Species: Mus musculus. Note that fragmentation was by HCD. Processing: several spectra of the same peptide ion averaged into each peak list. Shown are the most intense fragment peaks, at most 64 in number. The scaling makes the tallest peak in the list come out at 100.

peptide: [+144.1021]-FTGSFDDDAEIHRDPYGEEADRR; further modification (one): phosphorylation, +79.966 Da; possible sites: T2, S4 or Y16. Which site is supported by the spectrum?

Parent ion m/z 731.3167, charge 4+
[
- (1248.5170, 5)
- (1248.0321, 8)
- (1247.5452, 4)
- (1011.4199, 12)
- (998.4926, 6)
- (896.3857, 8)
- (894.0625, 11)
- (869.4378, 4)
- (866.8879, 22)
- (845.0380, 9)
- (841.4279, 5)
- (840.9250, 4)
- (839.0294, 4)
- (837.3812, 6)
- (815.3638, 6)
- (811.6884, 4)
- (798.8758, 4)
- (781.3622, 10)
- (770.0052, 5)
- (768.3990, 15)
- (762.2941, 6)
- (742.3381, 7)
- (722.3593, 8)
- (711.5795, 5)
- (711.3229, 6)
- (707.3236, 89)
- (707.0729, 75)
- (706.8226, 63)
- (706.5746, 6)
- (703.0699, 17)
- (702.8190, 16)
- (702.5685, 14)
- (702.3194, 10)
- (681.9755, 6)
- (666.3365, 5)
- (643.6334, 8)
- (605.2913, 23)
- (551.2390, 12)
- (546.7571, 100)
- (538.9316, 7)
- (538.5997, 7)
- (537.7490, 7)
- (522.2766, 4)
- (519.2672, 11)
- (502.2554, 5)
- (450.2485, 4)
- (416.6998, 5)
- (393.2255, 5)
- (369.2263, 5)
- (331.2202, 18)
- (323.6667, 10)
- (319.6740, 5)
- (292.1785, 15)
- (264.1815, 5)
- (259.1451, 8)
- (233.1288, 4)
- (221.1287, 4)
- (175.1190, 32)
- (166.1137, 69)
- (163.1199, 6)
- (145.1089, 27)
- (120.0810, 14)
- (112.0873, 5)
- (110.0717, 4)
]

Site assignment: S4 ([+144.1021]-FTGS[+79.9663]FDDDAEIHRDPYGEEADRR). Checked against b2 at 393.2255 and b3 at 450.2485: S4 fits, no fit for T2. Placement on S4 fits y9²⁺ at 546.7571, y15³⁺ at 605.2913 and y16³⁺ at 643.6334; placement on Y16 does not.

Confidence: 99%
Identified fragments:
imm H	110.0717
imm R-NH3	112.0873
imm F	120.0810
whole tag	145.1089
y2²⁺	166.1137
y1	175.1190
y4²⁺	259.1451
a1	264.1815
b1	292.1785
y5²⁺	323.6667
y2	331.2202
b2	393.2255
y7²⁺	416.6998
b3	450.2485
b4-H3PO4	519.2672
internal-IHRD	522.2766
y9-H2O²⁺	537.7490
y13³⁺	538.5997
y13³⁺ 13C	538.9316
y9²⁺	546.7571
y15³⁺	605.2913
y16³⁺	643.6334
b5-H3PO4	666.3365
y17³⁺	681.9755
precursor-H3PO4⁴⁺	706.8226
precursor-H3PO4⁴⁺ 13C	707.0729
precursor-H3PO4⁴⁺ 13C2	707.3236
y12-NH3²⁺	742.3381
b6-H3PO4	781.3622
y13-NH3²⁺	798.8758
y7-NH3	815.3638
b14-H3PO4²⁺	866.8879
b7-H3PO4	896.3857
b8-H3PO4	1011.4199